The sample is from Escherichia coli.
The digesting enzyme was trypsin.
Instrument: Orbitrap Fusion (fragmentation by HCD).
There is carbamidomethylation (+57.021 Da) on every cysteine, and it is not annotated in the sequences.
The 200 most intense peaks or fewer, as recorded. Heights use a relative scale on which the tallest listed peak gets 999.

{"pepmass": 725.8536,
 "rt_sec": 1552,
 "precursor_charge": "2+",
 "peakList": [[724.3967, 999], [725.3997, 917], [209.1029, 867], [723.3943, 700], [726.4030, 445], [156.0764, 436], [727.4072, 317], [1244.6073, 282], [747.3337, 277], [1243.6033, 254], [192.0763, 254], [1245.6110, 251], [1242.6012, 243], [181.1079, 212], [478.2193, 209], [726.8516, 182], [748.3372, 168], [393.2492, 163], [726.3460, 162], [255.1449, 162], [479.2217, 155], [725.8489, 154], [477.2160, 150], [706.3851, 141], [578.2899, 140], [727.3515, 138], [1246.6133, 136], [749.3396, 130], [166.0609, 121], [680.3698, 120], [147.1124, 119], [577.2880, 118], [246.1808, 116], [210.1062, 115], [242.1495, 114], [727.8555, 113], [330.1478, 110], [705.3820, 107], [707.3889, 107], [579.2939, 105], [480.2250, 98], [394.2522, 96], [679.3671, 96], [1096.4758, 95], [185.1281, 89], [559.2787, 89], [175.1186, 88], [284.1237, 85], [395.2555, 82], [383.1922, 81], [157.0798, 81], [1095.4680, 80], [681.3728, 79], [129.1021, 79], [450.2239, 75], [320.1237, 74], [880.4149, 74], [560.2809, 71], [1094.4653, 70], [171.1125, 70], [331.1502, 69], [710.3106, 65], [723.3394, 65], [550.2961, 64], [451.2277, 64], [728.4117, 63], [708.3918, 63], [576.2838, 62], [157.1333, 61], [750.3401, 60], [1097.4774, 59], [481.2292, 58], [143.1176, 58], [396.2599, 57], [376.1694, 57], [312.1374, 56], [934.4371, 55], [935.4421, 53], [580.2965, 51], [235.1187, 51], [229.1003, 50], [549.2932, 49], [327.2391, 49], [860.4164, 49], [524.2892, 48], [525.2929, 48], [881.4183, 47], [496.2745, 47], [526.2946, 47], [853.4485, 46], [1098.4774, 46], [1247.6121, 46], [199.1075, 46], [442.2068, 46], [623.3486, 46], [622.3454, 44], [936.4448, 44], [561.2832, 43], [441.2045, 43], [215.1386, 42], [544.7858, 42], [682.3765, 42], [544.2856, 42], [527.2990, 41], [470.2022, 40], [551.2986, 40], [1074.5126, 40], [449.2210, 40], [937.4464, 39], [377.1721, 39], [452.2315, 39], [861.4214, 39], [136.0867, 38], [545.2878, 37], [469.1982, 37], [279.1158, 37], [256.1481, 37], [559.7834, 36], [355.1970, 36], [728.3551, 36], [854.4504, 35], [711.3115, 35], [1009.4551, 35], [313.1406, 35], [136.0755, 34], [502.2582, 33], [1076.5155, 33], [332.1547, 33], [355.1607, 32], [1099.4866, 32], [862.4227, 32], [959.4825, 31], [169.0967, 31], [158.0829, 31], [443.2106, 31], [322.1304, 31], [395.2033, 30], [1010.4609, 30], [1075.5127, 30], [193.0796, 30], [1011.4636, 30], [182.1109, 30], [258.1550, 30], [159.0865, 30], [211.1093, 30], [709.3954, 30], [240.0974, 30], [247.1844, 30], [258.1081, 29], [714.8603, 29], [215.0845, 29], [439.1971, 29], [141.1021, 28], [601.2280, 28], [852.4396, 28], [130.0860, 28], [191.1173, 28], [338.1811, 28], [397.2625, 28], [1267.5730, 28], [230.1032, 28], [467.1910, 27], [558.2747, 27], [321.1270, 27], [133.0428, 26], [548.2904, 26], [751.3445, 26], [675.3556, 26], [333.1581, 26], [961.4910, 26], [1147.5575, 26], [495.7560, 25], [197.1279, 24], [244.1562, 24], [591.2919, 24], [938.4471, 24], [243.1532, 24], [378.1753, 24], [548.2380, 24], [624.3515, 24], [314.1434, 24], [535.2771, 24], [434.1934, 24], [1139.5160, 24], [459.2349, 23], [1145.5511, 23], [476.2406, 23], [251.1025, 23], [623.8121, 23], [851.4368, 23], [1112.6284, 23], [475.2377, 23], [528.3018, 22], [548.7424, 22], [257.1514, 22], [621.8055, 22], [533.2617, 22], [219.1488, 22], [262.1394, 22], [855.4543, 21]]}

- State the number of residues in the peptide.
  13 residues in total.

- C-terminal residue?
  Lysine [K].

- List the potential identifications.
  {"AHPADVLPQEMDK": 0.99}

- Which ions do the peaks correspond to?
  y1-18 (129.1021), y1-17 (130.0860), y1 (147.1124), a2 (181.1079), a2 13C (182.1109), b2 (209.1029), b2 13C (210.1062), b2 13C2 (211.1093), y2 (262.1394), internal PAD (284.1237), internal PQE (355.1607), internal PADV (383.1922), internal PADVL (496.2745), b6 (591.2919), internal PQEMD (601.2280), y11^2 (621.8055), precursor^2 (725.8489), precursor^2 13C (726.3460), precursor^2 13C2 (726.8516), precursor^2 13C3 (727.3515), y6 (747.3337), y6 13C (748.3372), y6 13C2 (749.3396), y6 13C3 (750.3401), y7 (860.4164), y7 13C (861.4214), y7 13C2 (862.4227), y8 (959.4825), y9 (1074.5126), y9 13C (1075.5127), y9 13C2 (1076.5155), y10 (1145.5511), y11 (1242.6012), y11 13C (1243.6033), y11 13C2 (1244.6073), y11 13C3 (1245.6110)

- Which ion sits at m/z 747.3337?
  mz=747.3337; ion=y6; description=the last 6 residues (PQEMDK), charge 1+

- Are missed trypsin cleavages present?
  Missed sites: 0.

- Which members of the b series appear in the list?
  b2 and b6.

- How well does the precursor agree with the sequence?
  The calculated value is m/z 725.8534, and the resulting error is +0.3 ppm.